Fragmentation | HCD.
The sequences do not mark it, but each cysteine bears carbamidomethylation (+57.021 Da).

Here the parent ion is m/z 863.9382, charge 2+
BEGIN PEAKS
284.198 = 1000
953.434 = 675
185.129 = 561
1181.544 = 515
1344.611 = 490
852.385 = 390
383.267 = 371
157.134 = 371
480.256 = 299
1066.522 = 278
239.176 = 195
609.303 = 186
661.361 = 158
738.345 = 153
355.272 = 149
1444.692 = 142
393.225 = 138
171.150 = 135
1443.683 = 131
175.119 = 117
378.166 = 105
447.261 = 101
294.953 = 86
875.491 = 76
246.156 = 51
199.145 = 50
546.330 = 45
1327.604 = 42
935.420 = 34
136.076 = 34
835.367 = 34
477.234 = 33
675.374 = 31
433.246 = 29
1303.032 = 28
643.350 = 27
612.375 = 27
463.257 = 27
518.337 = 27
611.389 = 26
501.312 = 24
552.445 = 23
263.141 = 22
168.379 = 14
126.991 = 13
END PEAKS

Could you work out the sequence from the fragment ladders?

The precursor's neutral mass is 1725.862 Da, given m/z 863.9382 and charge 2+.

Stepping through the y ions from the C-terminus, beginning from water plus a proton (19.018):
y1 175.119: +156.101 = R
y2 246.156: +71.037 = A
y3 393.225: +147.069 = F
y4 480.256: +87.031 = S
y5 609.303: +129.047 = E
y6 738.345: +129.042 = E
y7 852.385: +114.040 = N
y8 953.434: +101.049 = T
y9 1066.522: +113.088 = L/I
y10 1181.544: +115.022 = D
y11 1344.611: +163.067 = Y
y12 1443.683: +99.072 = V
From the last y ion to the intact peptide (MH+): 283.19 = residues left unassigned

b series, read from the N-terminus, beginning at a proton (1.007):
b2 185.129: +184.122 = a mass that would fit A + L/I
b3 284.198: +99.069 = V
b4 383.267: +99.069 = V
b5 546.330: +163.063 = Y
b6 661.361: +115.031 = D
b8 875.491: +214.130 = a mass that would fit L/I + T

Sequence with mass gaps: [gap 184.122]VVYDLTNEESFAR. Any L could be I.

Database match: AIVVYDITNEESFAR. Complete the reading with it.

184.122 Da is AI, whose residues add up to 184.121.
Its calculated mass is 1725.857 Da, and the precursor gives 1725.862.

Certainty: 99%
Marked peaks: 284.198 b3; 953.434 y8; 185.129 b2; 1181.544 y10; 1344.611 y11; 852.385 y7; 383.267 b4; 157.134 a2; 480.256 y4; 1066.522 y9; 609.303 y5; 661.361 b6; 738.345 y6; 355.272 a4; 1444.692 y12 iso1; 393.225 y3; 171.150 int VV-CO; 1443.683 y12; 175.119 y1; 378.166 int VYD; 875.491 b8; 246.156 y2; 199.145 int VV; 546.330 b5; 935.420 y8-H2O; 136.076 imm(Y); 835.367 y7-NH3; 477.234 int VVYD; 643.350 b6-H2O; 518.337 a5; 263.141 int VY